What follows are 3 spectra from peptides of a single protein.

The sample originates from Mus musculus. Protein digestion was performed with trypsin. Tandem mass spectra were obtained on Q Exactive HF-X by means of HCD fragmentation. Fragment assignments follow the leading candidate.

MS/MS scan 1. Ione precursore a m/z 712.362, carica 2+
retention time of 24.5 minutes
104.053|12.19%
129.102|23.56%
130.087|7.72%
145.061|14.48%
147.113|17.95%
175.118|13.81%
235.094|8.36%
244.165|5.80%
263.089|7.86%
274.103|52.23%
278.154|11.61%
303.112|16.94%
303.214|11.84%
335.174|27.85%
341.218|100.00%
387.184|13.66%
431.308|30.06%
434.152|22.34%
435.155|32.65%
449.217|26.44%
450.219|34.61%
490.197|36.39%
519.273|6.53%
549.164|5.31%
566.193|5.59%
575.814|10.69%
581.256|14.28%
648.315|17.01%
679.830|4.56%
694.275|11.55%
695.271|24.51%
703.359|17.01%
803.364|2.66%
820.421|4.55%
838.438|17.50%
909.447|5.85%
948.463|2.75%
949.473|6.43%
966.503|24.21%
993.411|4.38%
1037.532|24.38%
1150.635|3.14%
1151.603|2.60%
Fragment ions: [(147.113, "y1 +K"), (303.214, "y2 +R"), (431.308, "y3 +K"), (838.438, "y6 +EYD"), (966.503, "y7 +Q"), (1037.532, "y8 +A"), (519.273, "y8 2+"), (1150.635, "y9 +L"), (575.814, "y9 2+"), (145.061, "b2 +SG"), (274.103, "b3 +E"), (387.184, "b4 +L"), (993.411, "b9"), (129.102, "y1-H2O"), (130.087, "y1-NH3"), (820.421, "y6-H2O"), (949.473, "y7-NH3"), (703.359, "parent-H2O 2+")]
Likeliest peptide: SGELAQEYDKRK [near certain, 99%]

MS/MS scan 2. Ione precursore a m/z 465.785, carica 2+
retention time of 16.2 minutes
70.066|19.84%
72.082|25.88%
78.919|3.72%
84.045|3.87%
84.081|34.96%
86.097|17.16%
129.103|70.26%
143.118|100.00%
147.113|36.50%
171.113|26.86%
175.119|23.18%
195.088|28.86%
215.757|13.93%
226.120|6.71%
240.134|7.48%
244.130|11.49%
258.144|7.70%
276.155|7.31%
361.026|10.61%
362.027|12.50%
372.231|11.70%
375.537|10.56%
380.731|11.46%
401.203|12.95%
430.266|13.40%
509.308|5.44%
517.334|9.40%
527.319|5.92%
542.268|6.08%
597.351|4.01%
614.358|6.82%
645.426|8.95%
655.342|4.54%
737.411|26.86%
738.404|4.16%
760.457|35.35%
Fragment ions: [(147.113, "y1 +K"), (276.155, "y2 +E"), (517.334, "y4 +LK"), (645.426, "y5 +K"), (760.457, "y6 +D"), (380.731, "y6 2+"), (430.266, "y7 2+ +V"), (171.113, "b2 +AV"), (527.319, "b5 +DKL"), (129.103, "y1-H2O"), (509.308, "b5-H2O"), (143.118, "a2"), (258.144, "a3"), (244.130, "int(DK)"), (72.082, "V immonium"), (84.045, "E-H2O immonium"), (84.081, "K-NH3 immonium"), (86.097, "L/I immonium")]
Likeliest peptide: AVDKLKEK [near certain, 99%]

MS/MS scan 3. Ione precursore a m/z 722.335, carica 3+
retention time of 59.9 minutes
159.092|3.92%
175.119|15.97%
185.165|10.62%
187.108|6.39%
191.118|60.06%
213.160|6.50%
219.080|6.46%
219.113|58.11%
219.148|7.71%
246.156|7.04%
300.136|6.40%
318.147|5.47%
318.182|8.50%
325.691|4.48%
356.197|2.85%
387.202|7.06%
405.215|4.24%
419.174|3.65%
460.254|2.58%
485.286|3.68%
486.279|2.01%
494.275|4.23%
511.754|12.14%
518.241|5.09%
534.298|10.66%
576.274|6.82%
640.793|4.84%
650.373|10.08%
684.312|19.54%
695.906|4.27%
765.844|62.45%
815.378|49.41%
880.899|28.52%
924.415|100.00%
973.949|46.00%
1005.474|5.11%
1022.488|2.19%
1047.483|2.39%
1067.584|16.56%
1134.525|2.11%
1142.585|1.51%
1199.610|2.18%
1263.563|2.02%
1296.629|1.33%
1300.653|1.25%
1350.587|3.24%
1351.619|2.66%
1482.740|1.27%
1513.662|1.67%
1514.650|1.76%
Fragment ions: [(175.119, "y1 +R"), (246.156, "y2 +A"), (494.275, "y4 +TF"), (650.373, "y5 +R"), (325.691, "y5 2+"), (511.754, "y9 2+"), (576.274, "y10 2+ +E"), (640.793, "y11 2+ +E"), (684.312, "y12 2+ +S"), (765.844, "y13 2+ +Y"), (815.378, "y14 2+ +V"), (880.899, "y15 2+ +M"), (924.415, "y16 2+ +S"), (973.949, "y17 2+ +V"), (1047.483, "y18 2+ +F"), (219.113, "b2 +AF"), (318.182, "b3 +V"), (405.215, "b4 +S"), (1005.474, "y9-NH3"), (1134.525, "y10-NH3"), (1263.563, "y11-NH3"), (1350.587, "y12-NH3"), (1513.662, "y13-NH3"), (387.202, "b4-H2O"), (518.241, "b5-H2O"), (191.118, "a2"), (187.108, "int(VS)"), (219.080, "int(SM)"), (300.136, "int(VSM-H2O)"), (318.147, "int(VSM)")]
Likeliest peptide: AFVSMVYSEEGAEDRTFAR [near certain, 99%]

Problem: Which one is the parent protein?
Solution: Structural maintenance of chromosomes protein 1A (Smc1a, Q9CU62).

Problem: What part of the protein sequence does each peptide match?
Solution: AFVSMVYSEEGAEDRTFAR (78-96), SGELAQEYDKRK (161-172), AVDKLKEK (670-677).

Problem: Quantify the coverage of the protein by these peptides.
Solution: They account for 39 of the protein's 1233 residues (3%).